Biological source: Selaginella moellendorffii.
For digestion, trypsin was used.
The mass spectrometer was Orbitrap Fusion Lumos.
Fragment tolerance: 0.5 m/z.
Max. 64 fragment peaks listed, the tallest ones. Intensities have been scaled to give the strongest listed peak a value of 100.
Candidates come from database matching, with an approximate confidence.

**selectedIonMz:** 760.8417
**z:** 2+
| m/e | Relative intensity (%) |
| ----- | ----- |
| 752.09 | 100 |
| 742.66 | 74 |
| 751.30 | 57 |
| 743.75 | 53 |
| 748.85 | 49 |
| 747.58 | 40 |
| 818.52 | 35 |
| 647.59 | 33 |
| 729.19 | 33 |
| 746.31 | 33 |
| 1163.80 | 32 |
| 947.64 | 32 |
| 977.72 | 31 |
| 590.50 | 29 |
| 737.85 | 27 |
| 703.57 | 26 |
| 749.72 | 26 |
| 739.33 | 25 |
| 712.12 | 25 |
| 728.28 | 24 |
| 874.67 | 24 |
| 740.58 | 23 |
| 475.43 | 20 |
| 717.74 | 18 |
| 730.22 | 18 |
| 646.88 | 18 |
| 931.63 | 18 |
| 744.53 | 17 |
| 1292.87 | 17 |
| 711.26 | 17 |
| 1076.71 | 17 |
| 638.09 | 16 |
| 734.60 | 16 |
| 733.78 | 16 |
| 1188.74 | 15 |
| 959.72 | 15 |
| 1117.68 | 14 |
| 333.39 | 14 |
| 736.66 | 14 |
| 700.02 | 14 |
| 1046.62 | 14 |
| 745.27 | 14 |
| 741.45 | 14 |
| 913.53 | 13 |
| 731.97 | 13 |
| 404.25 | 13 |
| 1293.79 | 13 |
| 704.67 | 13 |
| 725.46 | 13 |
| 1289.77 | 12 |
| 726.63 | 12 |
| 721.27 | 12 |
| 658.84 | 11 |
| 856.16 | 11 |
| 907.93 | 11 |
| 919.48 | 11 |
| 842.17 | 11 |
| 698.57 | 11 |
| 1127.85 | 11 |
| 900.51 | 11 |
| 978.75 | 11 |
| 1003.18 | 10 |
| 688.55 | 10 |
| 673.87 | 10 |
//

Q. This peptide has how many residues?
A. A total of 14 residues.

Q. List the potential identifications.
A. VEESEEDLDAATGR
Confidence in the match: 99%

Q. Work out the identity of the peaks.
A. 333.39 -> y3 | 475.43 -> y5 | 590.50 -> y6 | 703.57 -> y7 | 947.64 -> y9 | 1076.71 -> y10 | 1163.80 -> y11 | 1292.87 -> y12 | 931.63 -> b8 | 1046.62 -> b9 | 1117.68 -> b10 | 1188.74 -> b11 | 1289.77 -> b12 | 913.53 -> b8-H2O | 818.52 -> y8 or b7 | 752.09 -> prec-H2O^2 | 704.67 -> y7 13C | 1293.79 -> y12 13C

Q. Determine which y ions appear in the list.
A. y3, y5, y6, y7, y9, y10, y11 and y12.

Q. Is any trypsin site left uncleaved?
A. No missed sites.

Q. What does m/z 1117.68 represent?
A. The ion b10 accounts for m/z 1117.68: the first 10 residues (VEESEEDLDA), charge 1+.